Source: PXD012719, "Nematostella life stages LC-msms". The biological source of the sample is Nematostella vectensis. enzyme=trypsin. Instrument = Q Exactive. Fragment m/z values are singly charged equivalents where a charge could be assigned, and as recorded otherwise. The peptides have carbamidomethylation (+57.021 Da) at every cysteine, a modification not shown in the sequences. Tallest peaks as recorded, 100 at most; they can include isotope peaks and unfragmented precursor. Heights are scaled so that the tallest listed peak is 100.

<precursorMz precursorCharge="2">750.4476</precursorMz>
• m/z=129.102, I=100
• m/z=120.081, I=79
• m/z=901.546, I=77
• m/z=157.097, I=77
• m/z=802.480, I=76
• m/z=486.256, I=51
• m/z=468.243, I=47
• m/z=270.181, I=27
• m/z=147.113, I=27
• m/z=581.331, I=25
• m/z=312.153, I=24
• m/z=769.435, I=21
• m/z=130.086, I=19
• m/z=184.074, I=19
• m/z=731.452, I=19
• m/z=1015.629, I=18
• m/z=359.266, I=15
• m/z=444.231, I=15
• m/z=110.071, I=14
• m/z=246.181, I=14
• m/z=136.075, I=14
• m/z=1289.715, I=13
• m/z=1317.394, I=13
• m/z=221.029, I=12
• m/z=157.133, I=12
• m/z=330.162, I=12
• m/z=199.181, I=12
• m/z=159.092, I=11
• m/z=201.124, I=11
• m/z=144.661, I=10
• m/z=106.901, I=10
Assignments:
y1 +K: 147.113
y2 +V: 246.181
y3 +L: 359.266
y6 +MQL: 731.452
y7 +A: 802.480
y8 +V: 901.546
b1 +[Carbamyl]-L: 157.097
b2 +L: 270.181
b4 +DT: 486.256
b7 +LVA: 769.435
y1-NH3: 130.086
b4-H2O: 468.243
b5-H2O: 581.331
a1: 129.102
Candidate peptides: {"[Carbamyl]-LLDTLVAMQLLVK": "fairly high, 90%"}
Modified residues: carbamylation on the N-terminus | Formula: C68H122N16O19S | Theoretical neutral mass: 1498.8793 Da | Backbone bonds with an ion: 9 of 12 | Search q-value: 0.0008